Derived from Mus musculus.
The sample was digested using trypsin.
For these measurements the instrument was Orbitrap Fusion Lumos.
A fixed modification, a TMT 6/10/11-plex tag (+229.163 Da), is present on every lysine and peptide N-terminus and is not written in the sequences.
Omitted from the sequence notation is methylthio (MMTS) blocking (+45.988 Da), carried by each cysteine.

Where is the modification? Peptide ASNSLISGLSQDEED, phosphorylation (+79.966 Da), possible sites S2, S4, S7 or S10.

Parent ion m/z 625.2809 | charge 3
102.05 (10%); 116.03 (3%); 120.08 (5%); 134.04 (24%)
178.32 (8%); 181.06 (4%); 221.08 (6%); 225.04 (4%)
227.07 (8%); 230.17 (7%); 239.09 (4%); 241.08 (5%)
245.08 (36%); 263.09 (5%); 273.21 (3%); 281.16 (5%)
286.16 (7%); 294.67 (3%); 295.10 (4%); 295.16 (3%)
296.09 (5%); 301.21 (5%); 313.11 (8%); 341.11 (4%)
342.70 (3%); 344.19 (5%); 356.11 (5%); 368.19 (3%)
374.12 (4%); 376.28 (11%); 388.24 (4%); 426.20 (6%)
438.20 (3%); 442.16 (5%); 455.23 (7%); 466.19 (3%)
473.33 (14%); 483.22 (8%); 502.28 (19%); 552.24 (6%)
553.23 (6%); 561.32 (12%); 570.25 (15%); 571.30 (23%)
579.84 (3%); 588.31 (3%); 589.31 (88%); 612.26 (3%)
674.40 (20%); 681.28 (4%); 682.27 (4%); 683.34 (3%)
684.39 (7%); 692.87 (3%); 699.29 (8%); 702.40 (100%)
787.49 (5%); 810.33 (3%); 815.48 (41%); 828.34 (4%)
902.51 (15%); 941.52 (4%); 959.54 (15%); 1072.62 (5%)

b7+ at 902.51, b8+ at 959.54 and b9+ at 1072.62: consistent with S10, not with S7. For b4+ at 589.31, b5+ at 702.40 and b6+ at 815.48, S10 gives a match and placement on S4 gives none. Fits S10, not S2: b4+ at 589.31, b5+ at 702.40 and b6+ at 815.48. The site turns out to be S10: ASNSLISGLS[+79.9663]QDEED.

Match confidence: confident
Annotated peaks: y1+ = 134.04, y2+ = 263.09, b1+ = 301.21, b2+ = 388.24, b3+ = 502.28, b4+ = 589.31, b5+ = 702.40, b6+ = 815.48, b7+ = 902.51, b8+ = 959.54, b9+ = 1072.62, y1-H2O+ = 116.03, y2-H2O+ = 245.08, y3-H2O+ = 374.12, b4-H2O+ = 571.30, b5-H2O+ = 684.39, b8-H2O+ = 941.52, a1+ = 273.21, a4+ = 561.32, a5+ = 674.40, a6+ = 787.49, imm E = 102.05, whole tag = 230.17